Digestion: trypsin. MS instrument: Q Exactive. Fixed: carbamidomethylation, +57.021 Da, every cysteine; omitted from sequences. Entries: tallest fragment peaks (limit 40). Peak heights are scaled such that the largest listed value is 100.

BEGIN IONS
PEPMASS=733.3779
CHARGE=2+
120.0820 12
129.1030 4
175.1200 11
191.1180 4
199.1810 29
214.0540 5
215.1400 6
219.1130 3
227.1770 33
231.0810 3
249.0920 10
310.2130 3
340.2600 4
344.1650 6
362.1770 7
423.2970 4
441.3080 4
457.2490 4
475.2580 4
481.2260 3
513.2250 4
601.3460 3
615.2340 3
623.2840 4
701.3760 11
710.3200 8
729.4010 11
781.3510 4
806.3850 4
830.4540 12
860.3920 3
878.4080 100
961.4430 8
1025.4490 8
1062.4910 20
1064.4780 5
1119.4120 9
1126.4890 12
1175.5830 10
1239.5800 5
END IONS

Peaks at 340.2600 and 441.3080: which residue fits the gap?
The step is 101.0480; threonine (T) has residue mass 101.0477 and matches it.

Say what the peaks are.
175.1200 [y1] | 623.2840 [y5] | 710.3200 [y6] | 781.3510 [y7] | 878.4080 [y8] | 1025.4490 [y9] | 513.2250 [y9++] | 1126.4890 [y10] | 1239.5800 [y11] | 227.1770 [b2] | 340.2600 [b3] | 441.3080 [b4] | 860.3920 [y8-H2O] | 961.4430 [y9-CH4SO] | 481.2260 [y9-CH4SO++] | 1062.4910 [y10-CH4SO] | 1175.5830 [y11-CH4SO] | 423.2970 [b4-H2O] | 199.1810 [a2] | 701.3760 [precursor-CH4SO++] | 215.1400 [internal IT] | 231.0810 [internal TM[+15.9949]-H2O] | 249.0920 [internal TM[+15.9949]] | 344.1650 [internal ITM[+15.9949]-H2O] | 362.1770 [internal ITM[+15.9949]] | 475.2580 [internal IITM[+15.9949]]

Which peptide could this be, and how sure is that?
LIITM[+15.9949]PASMSTER (0.99)

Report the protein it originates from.
Cysteine synthase 1 (OASA1, P47998), residues 93 to 105 (shared; other genes: 3).

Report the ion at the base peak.
For m/z 878.4080, the assignment is y8: the last 8 residues (PASMSTER), charge 1+.

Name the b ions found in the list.
b2, b3 and b4.

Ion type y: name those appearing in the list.
y1, y5, y6, y7, y8, y9, y10 and y11.